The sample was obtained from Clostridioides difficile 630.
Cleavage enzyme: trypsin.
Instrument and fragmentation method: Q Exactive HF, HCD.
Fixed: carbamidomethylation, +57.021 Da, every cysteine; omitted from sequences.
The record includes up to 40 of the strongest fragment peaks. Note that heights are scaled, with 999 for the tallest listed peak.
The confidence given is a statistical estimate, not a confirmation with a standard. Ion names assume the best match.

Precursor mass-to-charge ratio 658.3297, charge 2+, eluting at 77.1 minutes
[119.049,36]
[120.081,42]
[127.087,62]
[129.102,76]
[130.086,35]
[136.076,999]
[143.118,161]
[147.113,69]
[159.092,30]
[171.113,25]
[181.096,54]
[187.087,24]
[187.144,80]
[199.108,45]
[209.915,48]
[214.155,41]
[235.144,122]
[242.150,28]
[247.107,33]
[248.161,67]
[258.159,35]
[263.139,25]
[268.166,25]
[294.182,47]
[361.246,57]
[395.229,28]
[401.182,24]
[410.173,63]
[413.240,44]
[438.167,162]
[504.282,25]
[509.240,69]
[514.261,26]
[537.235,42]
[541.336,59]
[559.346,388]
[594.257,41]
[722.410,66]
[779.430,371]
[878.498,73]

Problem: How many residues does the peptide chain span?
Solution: It contains 11 residues.

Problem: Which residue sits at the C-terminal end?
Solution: Lysine, K.

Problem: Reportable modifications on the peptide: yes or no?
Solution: Yes. Modification(s): cyclisation to pyroglutamate on the N-terminus.

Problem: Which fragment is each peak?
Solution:
| m/z | ion |
|---|---|
| 147.113 | y1 |
| 248.161 | y2 |
| 361.246 | y3 |
| 559.346 | y5 |
| 722.410 | y6 |
| 779.430 | y7 |
| 878.498 | y8 |
| 438.167 | b3 |
| 537.235 | b4 |
| 594.257 | b5 |
| 129.102 | y1-H2O |
| 130.086 | y1-NH3 |
| 541.336 | y5-H2O |
| 247.107 | a2 |
| 410.173 | a3 |
| 509.240 | a4 |
| 171.113 | PT-CO internal |
| 181.096 | PT-H2O internal |
| 199.108 | PT internal |
| 235.144 | YV-CO internal |
| 263.139 | YV internal |
| 413.240 | PTLT internal |
| 136.076 | imm Y |

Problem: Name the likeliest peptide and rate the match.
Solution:
1. (pyro)-QYYVGYPTLTK, 99%

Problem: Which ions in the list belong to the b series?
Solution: b3, b4 and b5.

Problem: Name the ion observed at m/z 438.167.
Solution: The ion b3 accounts for m/z 438.167: the first 3 residues (QYY), charge 1+.

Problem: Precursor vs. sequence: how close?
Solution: The m/z calculates to 658.3321, so the error is -3.6 ppm.